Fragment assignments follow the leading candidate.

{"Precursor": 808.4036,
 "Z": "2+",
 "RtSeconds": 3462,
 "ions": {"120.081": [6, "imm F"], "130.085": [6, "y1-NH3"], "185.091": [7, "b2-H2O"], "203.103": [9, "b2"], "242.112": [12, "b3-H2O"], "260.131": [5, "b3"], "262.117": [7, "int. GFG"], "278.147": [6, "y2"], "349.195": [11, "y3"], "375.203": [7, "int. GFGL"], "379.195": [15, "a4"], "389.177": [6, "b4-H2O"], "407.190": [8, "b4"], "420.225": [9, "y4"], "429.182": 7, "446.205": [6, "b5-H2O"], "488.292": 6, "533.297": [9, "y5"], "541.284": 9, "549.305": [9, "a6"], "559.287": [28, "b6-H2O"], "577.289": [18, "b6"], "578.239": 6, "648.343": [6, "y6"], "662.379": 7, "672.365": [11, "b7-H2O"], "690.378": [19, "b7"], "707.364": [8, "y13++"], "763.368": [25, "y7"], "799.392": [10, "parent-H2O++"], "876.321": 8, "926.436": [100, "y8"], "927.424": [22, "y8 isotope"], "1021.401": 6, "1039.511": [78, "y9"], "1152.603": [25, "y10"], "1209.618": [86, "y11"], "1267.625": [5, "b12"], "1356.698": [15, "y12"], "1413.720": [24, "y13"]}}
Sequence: TTGFGLIYDDLAAMK, 99%
Mods: none
Chemical formula: C73H114N16O23S
Calculated mass: 1614.7963 Da
Precursor mass error: -2.3 ppm
Explained intensity: 93%
Bonds covered: 12 of 14
Source protein: 40S ribosomal protein S24 (Tb10.6k15.3340, Q38AM9)
Position in protein: 76-90
Species: Trypanosoma brucei
Stretches of unproven order: M14-K15

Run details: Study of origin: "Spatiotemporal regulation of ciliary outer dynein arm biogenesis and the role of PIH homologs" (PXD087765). The analysed material came from Trypanosoma brucei. The study examines how PIH proteins, acting as cytoplasmic assembly factors, contribute to outer dynein arm assembly in Trypanosoma brucei. Proximity labelling (BioID) of four PIH proteins was performed, and cytosolic outer dynein arm complexes were pulled down via YFP-tagged intermediate chain IC1 from wild-type and PIH1D1 RNAi-depleted cells (72 h induction) to identify interactors. YFP-IC1 captured on GFP-Trap beads (BioID2 baits on streptavidin beads); on-bead TCEP reduction, MMTS alkylation, overnight trypsin digestion, desalting; LC-MS/MS on TripleTOF 5600. For digestion, trypsin was used. The spectra were recorded on TripleTOF 5600.